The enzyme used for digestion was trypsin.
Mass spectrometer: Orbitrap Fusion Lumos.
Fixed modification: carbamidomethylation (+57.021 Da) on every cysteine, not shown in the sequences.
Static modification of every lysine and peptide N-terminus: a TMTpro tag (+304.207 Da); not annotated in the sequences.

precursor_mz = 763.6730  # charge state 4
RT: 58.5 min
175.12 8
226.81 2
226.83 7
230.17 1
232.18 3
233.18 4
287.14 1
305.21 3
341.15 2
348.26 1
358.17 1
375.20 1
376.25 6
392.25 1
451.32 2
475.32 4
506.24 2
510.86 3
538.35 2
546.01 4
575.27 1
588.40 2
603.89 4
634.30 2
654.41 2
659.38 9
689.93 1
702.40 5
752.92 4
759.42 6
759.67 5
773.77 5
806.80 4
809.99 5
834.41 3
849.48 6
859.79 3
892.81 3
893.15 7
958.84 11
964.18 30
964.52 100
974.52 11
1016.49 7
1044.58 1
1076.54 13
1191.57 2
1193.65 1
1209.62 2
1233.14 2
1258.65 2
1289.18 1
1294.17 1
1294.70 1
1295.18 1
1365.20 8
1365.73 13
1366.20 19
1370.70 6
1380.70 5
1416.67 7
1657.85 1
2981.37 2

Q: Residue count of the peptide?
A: Its length is 22 residues.

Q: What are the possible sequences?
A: AVIKGETATRPQDEITVQMAER
Probability: 0.99

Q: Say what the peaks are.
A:
175.12  y1
287.14  y2-NH3
305.21  tag ion
341.15  PQD internal
348.26  a1
358.17  y3-NH3
375.20  y3
376.25  b1
475.32  b2
506.24  y4
510.86  b4 2+
546.01  b10 3+
588.40  b3
603.89  b6 2+
634.30  y5
654.41  b7 2+
659.38  b13 3+
689.93  b8 2+
702.40  b14 3+
773.77  b16 3+
806.80  b17 3+
809.99  b10-NH3 2+
834.41  y7
849.48  b18 3+
859.79  y20 3+
892.81  y21 3+
893.15  y21 3+ 13C
1016.49  y18 2+
1044.58  b14-NH3 2+
1076.54  y9
1191.57  y10
1289.18  y20 2+
1416.67  y12

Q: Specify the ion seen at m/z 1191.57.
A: The peak at m/z 1191.57 comes from y10, that is, the last 10 residues (DEITVQMAER), charge 1+.

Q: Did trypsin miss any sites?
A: 1 (after K4).

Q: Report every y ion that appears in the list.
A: y1, y3, y4, y5, y7, y9, y10, y12, y18, y20 and y21.

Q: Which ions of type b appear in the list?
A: b1, b2, b3, b4, b6, b7, b8, b10, b13, b14, b16, b17 and b18.